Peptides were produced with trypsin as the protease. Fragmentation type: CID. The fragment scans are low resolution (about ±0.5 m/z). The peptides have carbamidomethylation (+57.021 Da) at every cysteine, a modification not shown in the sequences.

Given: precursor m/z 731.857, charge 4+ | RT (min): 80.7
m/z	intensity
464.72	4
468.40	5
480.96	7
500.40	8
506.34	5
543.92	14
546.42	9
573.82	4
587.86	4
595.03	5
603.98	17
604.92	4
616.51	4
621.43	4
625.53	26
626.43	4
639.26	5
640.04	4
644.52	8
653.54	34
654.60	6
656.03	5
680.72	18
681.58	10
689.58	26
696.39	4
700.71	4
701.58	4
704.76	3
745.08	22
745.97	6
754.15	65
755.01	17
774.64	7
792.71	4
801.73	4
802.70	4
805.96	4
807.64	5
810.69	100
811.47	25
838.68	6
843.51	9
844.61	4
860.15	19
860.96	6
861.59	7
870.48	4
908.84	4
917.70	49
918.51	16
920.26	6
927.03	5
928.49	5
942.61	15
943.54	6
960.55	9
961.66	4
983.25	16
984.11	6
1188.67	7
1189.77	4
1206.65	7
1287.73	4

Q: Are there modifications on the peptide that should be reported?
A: No, none to report.

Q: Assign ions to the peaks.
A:
ion	m/z
y4	506.34
y5	621.43
y8	928.49
y10++	543.92
y11++	625.53
y12++	689.58
y13++	754.15
y14++	810.69
y15++	860.15
y17++	983.25
b7	861.59
b8	960.55
b9++	546.42
b10	1206.65
b10++	603.98
b11++	653.54
y13-H2O++	745.08
b7-H2O	843.51
b8-H2O	942.61
y12-H2O++ or y12-NH3++	680.72
y16++ or b24+++	917.70
b7-H2O iso1	844.61
b8 iso1	961.66

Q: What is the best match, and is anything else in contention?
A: {"ESLRPYDVMDVIEQYSAGHLDMLSR": "99%"}

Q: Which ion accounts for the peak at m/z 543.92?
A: For m/z 543.92, the assignment is y10++: the last 10 residues (SAGHLDMLSR), charge 2+.

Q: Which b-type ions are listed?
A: b7, b8, b9, b10 and b11.

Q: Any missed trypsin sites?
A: Zero.

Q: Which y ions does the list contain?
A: y4, y5, y8, y10, y11, y12, y13, y14, y15 and y17.